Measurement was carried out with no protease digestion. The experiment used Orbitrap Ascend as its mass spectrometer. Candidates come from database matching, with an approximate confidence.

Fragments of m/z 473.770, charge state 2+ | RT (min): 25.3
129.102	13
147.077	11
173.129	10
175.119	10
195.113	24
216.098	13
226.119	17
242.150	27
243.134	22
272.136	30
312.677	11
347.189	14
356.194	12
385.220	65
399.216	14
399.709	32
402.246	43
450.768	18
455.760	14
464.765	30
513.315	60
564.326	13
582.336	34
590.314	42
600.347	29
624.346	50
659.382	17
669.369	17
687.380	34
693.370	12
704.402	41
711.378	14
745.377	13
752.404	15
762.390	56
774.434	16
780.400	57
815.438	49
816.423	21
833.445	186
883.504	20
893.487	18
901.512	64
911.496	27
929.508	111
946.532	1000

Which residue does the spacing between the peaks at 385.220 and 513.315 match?
The peaks are 128.095 apart, matching lysine (K) with residue mass 128.095.

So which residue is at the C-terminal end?
Leucine or isoleucine [L/I].

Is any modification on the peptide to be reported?
No modifications to list.

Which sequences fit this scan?
RDLKSSQL
Estimated confidence: 0.99

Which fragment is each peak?
| m/z | ion |
|---|---|
| 242.150 | y2-H2O+ |
| 243.134 | y2-NH3+ |
| 272.136 | b2+ |
| 385.220 | b3+ |
| 399.216 | b7-H2O++ |
| 399.709 | b7-NH3++ |
| 464.765 | p-H2O++ |
| 513.315 | b4+ |
| 582.336 | b5-H2O+ |
| 600.347 | b5+ |
| 659.382 | a6+ |
| 669.369 | b6-H2O+ |
| 687.380 | b6+ |
| 815.438 | b7+ |
| 946.532 | p+ |

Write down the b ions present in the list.
b2, b3, b4, b5, b6 and b7.

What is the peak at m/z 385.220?
The peak at m/z 385.220 is the ion b3+, which here means the first 3 residues (RDL), charge 1+.